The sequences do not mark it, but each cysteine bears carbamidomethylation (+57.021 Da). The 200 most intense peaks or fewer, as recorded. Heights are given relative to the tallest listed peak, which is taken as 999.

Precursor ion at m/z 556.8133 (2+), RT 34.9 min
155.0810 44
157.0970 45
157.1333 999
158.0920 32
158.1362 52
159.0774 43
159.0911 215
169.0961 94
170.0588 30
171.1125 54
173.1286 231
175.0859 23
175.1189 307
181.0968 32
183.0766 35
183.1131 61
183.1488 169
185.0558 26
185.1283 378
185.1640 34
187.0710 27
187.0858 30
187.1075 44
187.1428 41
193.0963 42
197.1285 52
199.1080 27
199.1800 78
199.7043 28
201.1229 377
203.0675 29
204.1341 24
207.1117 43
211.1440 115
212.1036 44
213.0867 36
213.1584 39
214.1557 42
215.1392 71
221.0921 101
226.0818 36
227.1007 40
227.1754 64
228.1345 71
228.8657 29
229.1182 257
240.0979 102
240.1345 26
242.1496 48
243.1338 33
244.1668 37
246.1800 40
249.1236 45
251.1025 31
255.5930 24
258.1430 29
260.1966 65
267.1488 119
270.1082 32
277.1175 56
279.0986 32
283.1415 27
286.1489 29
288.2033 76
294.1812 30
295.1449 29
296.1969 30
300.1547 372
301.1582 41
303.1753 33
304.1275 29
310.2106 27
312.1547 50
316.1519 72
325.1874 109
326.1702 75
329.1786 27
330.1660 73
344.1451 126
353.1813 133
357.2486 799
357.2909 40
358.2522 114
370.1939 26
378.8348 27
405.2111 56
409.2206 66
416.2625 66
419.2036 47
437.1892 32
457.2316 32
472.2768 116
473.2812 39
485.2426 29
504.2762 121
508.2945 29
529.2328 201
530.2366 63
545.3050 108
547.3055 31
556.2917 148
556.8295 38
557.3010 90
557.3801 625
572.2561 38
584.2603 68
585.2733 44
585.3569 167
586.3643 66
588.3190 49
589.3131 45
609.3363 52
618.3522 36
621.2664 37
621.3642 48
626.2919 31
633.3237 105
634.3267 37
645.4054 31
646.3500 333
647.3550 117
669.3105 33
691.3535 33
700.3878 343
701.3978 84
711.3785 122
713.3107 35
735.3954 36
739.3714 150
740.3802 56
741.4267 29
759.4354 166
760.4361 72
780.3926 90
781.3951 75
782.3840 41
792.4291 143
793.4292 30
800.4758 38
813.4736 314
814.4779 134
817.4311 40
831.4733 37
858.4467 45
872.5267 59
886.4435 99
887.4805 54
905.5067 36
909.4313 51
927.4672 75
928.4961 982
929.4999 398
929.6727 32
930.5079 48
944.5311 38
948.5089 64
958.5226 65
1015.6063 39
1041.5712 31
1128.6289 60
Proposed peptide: ALDLDLDPIK
Chance of being right: 0.99
Modifications: none
Calculated monoisotopic mass: 1111.6125 Da
Mass error: -0.4 ppm
Intensity explained: 38%
Backbone bonds with an ion: 8 of 9
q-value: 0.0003
Protein match: Probable carboxylesterase 8 (LOC104211337, A0A1U7URG2)
Position in protein: 187-196
Explained peaks: 157.1333 a2, 158.1362 a2 isotope, 185.1283 b2, 260.1966 y2, 300.1547 b3, 301.1582 b3 isotope, 326.1702 int. LDP, 344.1451 int. DLD, 357.2486 y3, 358.2522 y3 isotope, 457.2316 int. LDLD, 472.2768 y4, 473.2812 y4 isotope, 585.3569 y5, 586.3643 y5 isotope, 700.3878 y6, 813.4736 y7, 814.4779 y7 isotope, 928.4961 y8, 929.4999 y8 isotope, 930.5079 y8 2nd isotope, 948.5089 b9-H2O, 1041.5712 y9
Likely interfering peptide: REDAGPLFFEVTER, 3+, precursor 555.95. Ions: 175.1189 y1, 286.1489 b2, 405.2111 y3, 504.2762 y4, 529.2328 b5, 626.2919 b6, 633.3237 y5, 739.3714 b7, 780.3926 y6, 886.4435 b8

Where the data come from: This one is from Nicotiana benthamiana. The proteins were cleaved with trypsin. The instrument was Q Exactive, and the fragmentation method was HCD.